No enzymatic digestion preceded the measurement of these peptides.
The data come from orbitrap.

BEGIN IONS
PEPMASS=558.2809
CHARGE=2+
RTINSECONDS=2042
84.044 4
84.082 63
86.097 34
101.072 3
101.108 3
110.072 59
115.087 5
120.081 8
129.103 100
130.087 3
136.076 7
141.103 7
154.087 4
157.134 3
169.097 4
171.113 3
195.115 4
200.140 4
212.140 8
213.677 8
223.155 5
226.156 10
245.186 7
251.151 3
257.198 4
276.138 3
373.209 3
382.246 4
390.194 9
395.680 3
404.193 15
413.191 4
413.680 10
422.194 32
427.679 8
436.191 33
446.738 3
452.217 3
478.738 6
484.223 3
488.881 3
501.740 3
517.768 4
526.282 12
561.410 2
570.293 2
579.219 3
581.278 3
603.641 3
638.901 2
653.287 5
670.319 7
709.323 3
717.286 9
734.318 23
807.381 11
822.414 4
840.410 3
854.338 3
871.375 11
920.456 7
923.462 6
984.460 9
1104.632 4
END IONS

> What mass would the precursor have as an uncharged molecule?
The neutral mass is 1114.547 Da, from (m/z − 1.00728) × 2.

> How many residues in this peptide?
Number of residues: 9.

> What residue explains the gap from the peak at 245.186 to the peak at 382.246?
Observed 137.060, residue mass 137.059, matched to histidine (H).

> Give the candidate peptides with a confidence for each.
KM[+15.9949]QESNHLL
How sure: secure, 99%
Also possible: none in contention

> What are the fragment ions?
245.186  y_2
382.246  y_3
276.138  b_2
404.193  b_3
734.318  b_6
871.375  b_7
436.191  b_7^2+
984.460  b_8
822.414  y_7-H2O
923.462  y_8-CH4SO
212.140  b_2-CH4SO
670.319  b_6-CH4SO
717.286  b_6-NH3
807.381  b_7-CH4SO
427.679  b_7-NH3^2+
920.456  b_8-CH4SO
484.223  b_8-NH3^2+
101.108  a_1
526.282  p-CH4SO^2+
84.044  E-H2O immonium
84.082  K-NH3 immonium
86.097  L/I immonium
101.072  Q immonium
110.072  H immonium

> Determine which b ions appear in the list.
b2, b3, b6, b7 and b8.

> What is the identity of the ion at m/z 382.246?
m/z 382.246 is labelled y_3, which refers to the last 3 residues (HLL), charge 1+.